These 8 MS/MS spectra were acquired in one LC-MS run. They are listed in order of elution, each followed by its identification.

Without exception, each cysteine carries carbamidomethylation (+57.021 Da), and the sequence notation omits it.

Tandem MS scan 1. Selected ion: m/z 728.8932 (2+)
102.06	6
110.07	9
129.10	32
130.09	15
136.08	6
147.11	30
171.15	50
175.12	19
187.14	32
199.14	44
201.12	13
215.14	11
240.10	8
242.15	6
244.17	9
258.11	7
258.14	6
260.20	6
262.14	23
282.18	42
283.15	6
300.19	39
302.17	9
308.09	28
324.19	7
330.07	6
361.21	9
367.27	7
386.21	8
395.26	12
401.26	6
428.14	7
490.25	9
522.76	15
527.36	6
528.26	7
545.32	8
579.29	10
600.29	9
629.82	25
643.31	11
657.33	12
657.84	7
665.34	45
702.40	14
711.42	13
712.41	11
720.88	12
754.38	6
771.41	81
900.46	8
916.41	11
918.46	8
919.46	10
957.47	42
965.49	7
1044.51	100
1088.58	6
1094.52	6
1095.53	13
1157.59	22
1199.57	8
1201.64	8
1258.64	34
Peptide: VVTISGEPEQNRK
P(correct): 99%
Elemental formula: C61H105N19O22
Calculated monoisotopic mass: 1455.7682 Da
Backbone bonds with an ion: 8 of 12
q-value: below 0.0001
Annotated peaks: 147.11 is y1, 545.32 is y4, 771.41 is y6, 386.21 is y6²⁺, 900.46 is y7, 957.47 is y8, 1044.51 is y9, 522.76 is y9²⁺, 1157.59 is y10, 579.29 is y10²⁺, 1258.64 is y11, 629.82 is y11²⁺, 199.14 is b2, 300.19 is b3, 129.10 is y1-H2O, 130.09 is y1-NH3, 657.33 is y5-NH3, 754.38 is y6-NH3, 282.18 is b3-H2O, 395.26 is b4-H2O, 171.15 is a2, 187.14 is internal-TI-CO, 201.12 is internal-VT, 215.14 is internal-TI, 240.10 is internal-EQ-H2O, 258.11 is internal-EQ, 258.14 is internal-ISG, 302.17 is internal-TIS, 102.06 is imm. E

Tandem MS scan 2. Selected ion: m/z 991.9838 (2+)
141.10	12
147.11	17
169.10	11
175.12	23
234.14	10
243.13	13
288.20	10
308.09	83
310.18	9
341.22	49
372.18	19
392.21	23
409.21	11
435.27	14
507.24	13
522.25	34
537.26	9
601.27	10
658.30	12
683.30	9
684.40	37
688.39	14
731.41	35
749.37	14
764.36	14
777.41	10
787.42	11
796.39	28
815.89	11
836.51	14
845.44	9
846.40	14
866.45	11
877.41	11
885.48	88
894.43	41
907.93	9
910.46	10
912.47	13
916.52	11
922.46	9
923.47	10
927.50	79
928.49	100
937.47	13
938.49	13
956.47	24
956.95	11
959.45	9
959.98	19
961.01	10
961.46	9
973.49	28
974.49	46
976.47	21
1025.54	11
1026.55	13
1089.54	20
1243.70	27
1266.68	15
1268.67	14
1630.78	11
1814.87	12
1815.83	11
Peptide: VAKEDDVHPM(ox)NPPKFDK
P(correct): 90%
Elemental formula: C87H135N23O28S
Calculated monoisotopic mass: 1981.9568 Da
Backbone bonds with an ion: 6 of 16
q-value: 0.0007
Annotated peaks: 147.11 is y1, 409.21 is y3, 731.41 is y6, 845.44 is y7, 1089.54 is y9, 658.30 is b6, 894.43 is b8, 928.49 is y8-CH4SO, 974.49 is y8-H2O, 1025.54 is y9-CH4SO, 877.41 is b8-NH3, 973.49 is b9-H2O, 959.98 is p-CH4SO²⁺, 1026.55 is y9-CH4SO M+1

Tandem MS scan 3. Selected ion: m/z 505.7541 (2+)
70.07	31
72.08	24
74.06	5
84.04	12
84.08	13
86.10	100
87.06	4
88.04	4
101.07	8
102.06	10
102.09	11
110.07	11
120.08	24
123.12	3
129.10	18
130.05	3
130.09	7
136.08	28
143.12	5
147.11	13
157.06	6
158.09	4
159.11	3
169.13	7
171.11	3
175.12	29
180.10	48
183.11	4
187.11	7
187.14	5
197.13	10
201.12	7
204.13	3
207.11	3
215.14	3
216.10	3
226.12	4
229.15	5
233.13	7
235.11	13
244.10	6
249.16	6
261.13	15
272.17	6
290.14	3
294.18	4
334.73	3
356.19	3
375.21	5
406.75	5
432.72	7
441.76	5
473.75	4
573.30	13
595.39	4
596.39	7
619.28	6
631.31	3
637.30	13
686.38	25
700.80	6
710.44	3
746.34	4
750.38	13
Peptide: LM(ox)ISM(ox)LDR
P(correct): 99%
Elemental formula: C41H75N11O14S2
Calculated monoisotopic mass: 1009.4936 Da
Backbone bonds with an ion: 4 of 7
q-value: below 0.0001
Annotated peaks: 175.12 is y1, 290.14 is y2, 637.30 is y5, 750.38 is y6, 261.13 is b2, 158.09 is y1-NH3, 573.30 is y5-CH4SO, 686.38 is y6-CH4SO, 197.13 is b2-CH4SO, 233.13 is a2, 473.75 is p-CH4SO²⁺, 86.10 is imm. L/I, 88.04 is imm. D

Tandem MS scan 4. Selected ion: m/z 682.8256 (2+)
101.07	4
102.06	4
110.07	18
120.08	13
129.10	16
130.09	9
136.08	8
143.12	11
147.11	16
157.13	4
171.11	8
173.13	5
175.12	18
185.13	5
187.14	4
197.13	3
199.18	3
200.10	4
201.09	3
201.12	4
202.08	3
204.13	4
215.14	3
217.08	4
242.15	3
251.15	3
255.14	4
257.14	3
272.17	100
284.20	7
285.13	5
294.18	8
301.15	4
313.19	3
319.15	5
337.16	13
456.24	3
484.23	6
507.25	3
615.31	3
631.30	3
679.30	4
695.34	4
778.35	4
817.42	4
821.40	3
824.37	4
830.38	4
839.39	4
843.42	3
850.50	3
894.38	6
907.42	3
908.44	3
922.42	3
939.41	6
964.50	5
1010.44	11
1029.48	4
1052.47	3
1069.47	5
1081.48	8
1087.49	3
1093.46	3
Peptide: AQHFFM(ox)VTDPR
P(correct): 99%
Elemental formula: C61H89N17O17S
Calculated monoisotopic mass: 1363.6343 Da
Backbone bonds with an ion: 6 of 10
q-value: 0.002
Annotated peaks: 175.12 is y1, 272.17 is y2, 200.10 is b2, 337.16 is b3, 484.23 is b4, 631.30 is b5, 255.14 is y2-NH3, 817.42 is y7-CH4SO, 319.15 is b3-H2O, 1029.48 is b9-CH4SO, 456.24 is a4, 173.13 is internal-VT-CO, 201.12 is internal-VT, 217.08 is internal-TD, 257.14 is internal-HF-CO, 285.13 is internal-HF, 101.07 is imm. Q, 110.07 is imm. H, 120.08 is imm. F

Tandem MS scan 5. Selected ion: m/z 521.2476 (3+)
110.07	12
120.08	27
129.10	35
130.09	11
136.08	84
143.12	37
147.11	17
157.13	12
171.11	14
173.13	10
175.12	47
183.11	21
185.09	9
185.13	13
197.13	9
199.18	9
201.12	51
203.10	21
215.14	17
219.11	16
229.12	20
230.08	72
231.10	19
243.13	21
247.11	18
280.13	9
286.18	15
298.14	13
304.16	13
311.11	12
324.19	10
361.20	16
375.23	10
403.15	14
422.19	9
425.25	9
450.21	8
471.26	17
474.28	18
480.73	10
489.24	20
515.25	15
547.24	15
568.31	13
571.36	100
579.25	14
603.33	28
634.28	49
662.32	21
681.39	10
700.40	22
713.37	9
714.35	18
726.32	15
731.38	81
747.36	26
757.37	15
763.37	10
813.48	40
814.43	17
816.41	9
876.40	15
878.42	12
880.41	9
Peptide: AVTEGDIELSNEER
P(correct): 99%
Elemental formula: C63H104N18O28
Calculated monoisotopic mass: 1560.7267 Da
Backbone bonds with an ion: 7 of 13
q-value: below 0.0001
Annotated peaks: 175.12 is y1, 304.16 is y2, 547.24 is y4, 634.28 is y5, 747.36 is y6, 876.40 is y7, 171.11 is b2, 143.12 is a2

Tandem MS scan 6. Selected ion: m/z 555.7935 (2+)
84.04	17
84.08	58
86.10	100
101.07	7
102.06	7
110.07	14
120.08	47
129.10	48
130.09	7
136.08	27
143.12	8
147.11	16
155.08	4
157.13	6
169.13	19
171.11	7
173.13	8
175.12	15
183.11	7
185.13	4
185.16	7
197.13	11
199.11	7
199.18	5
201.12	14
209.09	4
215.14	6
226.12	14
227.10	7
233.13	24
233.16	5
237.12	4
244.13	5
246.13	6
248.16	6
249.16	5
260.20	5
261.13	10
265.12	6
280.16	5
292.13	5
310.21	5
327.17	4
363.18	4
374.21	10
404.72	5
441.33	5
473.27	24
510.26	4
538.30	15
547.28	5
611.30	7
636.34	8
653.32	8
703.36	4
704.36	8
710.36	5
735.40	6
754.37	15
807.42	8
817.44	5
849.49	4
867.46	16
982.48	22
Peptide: KDLTDYLSR
P(correct): 99%
Elemental formula: C48H79N13O17
Calculated monoisotopic mass: 1109.5717 Da
Backbone bonds with an ion: 6 of 8
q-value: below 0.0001
Annotated peaks: 175.12 is y1, 538.30 is y4, 653.32 is y5, 327.17 is y5²⁺, 754.37 is y6, 867.46 is y7, 982.48 is y8, 244.13 is b2, 226.12 is b2-H2O, 227.10 is b2-NH3, 547.28 is p-NH3²⁺, 84.08 is imm. K-NH3, 86.10 is imm. L/I, 136.08 is imm. Y

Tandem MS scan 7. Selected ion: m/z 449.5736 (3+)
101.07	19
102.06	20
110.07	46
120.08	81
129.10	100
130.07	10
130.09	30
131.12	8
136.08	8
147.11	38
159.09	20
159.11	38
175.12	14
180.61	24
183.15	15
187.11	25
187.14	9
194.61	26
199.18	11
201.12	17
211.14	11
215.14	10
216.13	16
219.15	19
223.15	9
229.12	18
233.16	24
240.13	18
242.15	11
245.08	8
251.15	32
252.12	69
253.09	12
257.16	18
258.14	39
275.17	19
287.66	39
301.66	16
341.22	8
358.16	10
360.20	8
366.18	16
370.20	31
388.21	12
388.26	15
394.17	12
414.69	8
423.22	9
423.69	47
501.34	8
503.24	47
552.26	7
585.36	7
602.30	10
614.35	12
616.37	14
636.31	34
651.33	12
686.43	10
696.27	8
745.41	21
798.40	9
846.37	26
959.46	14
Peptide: HLHDVEDLLQK
P(correct): 99%
Elemental formula: C59H95N17O19
Calculated monoisotopic mass: 1345.6990 Da
Backbone bonds with an ion: 9 of 10
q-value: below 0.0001
Annotated peaks: 147.11 is y1, 275.17 is y2, 388.26 is y3, 501.34 is y4, 616.37 is y5, 745.41 is y6, 251.15 is b2, 388.21 is b3, 194.61 is b3²⁺, 503.24 is b4, 252.12 is b4²⁺, 602.30 is b5, 301.66 is b5²⁺, 366.18 is b6²⁺, 846.37 is b7, 423.69 is b7²⁺, 959.46 is b8, 129.10 is y1-H2O, 130.09 is y1-NH3, 257.16 is y2-H2O, 258.14 is y2-NH3, 370.20 is b3-H2O, 414.69 is b7-H2O²⁺, 223.15 is a2, 201.12 is internal-VE-CO, 229.12 is internal-VE, 242.15 is internal-LQ, 245.08 is internal-ED, 253.09 is internal-HD, 358.16 is internal-EDL, 101.07 is imm. Q, 102.06 is imm. E, 110.07 is imm. H

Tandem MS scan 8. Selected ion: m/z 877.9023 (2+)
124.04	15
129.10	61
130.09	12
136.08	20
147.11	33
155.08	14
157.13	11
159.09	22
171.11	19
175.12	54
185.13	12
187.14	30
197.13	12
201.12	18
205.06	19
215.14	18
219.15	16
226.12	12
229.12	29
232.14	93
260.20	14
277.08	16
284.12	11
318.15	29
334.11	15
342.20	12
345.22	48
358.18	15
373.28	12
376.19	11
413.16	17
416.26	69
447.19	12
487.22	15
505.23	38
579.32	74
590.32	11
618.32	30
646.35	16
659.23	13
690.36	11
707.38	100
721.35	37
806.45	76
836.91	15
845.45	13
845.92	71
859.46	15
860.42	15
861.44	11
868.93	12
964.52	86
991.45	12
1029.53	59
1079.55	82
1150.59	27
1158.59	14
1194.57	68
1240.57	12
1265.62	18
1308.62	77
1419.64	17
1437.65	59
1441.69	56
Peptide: IGM(ox)ENDDSAVQYAIGR
P(correct): 99%
Elemental formula: C72H115N21O28S
Calculated monoisotopic mass: 1753.7941 Da
Backbone bonds with an ion: 13 of 15
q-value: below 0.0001
Annotated peaks: 175.12 is y1, 232.14 is y2, 345.22 is y3, 416.26 is y4, 579.32 is y5, 707.38 is y6, 806.45 is y7, 964.52 is y9, 1079.55 is y10, 1194.57 is y11, 1308.62 is y12, 1437.65 is y13, 171.11 is b2, 318.15 is b3, 447.19 is b4, 690.36 is y6-NH3, 1419.64 is y13-H2O, 659.23 is b6-NH3, 157.13 is internal-AI-CO, 185.13 is internal-AI, 205.06 is internal-GM(ox), 277.08 is internal-M(ox)E, 334.11 is internal-GM(ox)E, 136.08 is imm. Y

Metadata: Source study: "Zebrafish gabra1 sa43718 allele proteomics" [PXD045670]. Species sampled: Danio rerio. Sample conditions: material: whole brain homogenate. Proteins were proteolysed with trypsin. Which instrument? Q Exactive.